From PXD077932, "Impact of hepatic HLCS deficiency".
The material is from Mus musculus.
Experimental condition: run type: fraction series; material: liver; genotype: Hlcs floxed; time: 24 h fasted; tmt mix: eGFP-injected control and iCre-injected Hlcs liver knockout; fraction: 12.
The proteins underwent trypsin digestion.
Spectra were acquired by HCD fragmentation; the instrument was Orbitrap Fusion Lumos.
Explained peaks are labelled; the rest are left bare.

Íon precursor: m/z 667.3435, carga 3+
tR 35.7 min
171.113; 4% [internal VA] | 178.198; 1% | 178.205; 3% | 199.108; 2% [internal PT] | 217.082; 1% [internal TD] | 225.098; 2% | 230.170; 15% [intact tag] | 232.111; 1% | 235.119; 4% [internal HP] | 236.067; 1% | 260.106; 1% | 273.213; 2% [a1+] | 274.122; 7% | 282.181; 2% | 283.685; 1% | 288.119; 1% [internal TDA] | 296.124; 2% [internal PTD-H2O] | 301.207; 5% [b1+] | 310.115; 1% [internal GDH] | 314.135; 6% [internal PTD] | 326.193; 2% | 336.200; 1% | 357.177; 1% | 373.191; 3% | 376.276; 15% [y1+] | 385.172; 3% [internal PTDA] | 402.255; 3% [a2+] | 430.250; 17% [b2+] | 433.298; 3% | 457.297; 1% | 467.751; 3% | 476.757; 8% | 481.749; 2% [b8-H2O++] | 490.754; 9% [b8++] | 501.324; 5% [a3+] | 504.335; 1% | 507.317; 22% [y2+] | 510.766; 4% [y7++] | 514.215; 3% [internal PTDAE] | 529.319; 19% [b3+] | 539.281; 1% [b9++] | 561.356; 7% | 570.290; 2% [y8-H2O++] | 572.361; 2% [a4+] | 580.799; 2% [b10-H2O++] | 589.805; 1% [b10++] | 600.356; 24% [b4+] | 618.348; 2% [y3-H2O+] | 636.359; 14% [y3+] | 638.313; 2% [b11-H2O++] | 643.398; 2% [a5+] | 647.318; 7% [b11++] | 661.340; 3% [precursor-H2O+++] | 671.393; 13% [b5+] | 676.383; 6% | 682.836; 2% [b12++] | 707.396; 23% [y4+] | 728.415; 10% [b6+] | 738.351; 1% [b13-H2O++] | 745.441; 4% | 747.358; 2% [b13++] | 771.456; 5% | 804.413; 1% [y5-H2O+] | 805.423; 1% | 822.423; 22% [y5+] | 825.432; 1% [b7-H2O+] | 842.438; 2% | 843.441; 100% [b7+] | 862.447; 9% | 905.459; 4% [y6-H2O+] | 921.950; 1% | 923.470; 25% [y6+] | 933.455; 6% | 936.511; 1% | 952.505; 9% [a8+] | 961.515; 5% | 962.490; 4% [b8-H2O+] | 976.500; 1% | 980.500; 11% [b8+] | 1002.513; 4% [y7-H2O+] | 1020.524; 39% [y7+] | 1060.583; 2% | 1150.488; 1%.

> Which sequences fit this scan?
[TMT6plex]-AEVAAGDHPTDAEMK[TMT6plex] [confident]

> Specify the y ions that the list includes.
y1, y2, y3, y4, y5, y6 and y7.

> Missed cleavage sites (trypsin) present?
Missed cleavages: none.

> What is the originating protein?
Peptidyl-prolyl cis-trans isomerase FKBP4 (Fkbp4, P30416), residues 427 to 441.

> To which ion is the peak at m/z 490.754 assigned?
mz=490.754; ion=b8++; description=the first 8 residues (AEVAAGDH), charge 2+